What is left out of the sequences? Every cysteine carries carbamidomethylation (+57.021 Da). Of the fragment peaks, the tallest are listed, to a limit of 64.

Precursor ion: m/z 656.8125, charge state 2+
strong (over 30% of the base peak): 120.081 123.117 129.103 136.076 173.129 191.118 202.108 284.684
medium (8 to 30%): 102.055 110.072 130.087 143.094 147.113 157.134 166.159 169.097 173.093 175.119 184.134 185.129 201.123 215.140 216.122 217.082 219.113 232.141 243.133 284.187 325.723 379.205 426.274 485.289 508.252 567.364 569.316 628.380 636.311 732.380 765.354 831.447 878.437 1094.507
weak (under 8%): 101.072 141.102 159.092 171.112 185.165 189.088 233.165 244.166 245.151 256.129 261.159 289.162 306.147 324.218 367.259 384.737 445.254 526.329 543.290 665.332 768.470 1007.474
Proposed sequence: FASELEQEFGR - 0.99
Modified residues: none
Monoisotopic mass: 1311.6095 Da
Mass error: +0.7 ppm
Protein match: Carbonyl reductase (Esi_0489_0017, D7G2V0)
Location: 100-110
Measured neutral mass: 1311.610 Da
Order taken from the database: F1-A2
Interpreted peaks:
- 175.119: y1
- 232.141: y2
- 379.205: y3
- 508.252: y4
- 636.311: y5
- 765.354: y6
- 878.437: y7
- 1007.474: y8
- 1094.507: y9
- 219.113: b2
- 306.147: b3
- 191.118: a2
- 101.072: imm. Q
- 102.055: imm. E
- 120.081: imm. F

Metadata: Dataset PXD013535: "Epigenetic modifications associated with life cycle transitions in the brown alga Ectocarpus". Species sampled: Ectocarpus siliculosus. Sample details: strain: Ec32; material: histones from isolated nuclei; extract: acid-extracted histones, SDS-PAGE gel band, protease digest. Digestion was done with trypsin. Acquisition details: instrument Q Exactive HF-X, fragmentation HCD.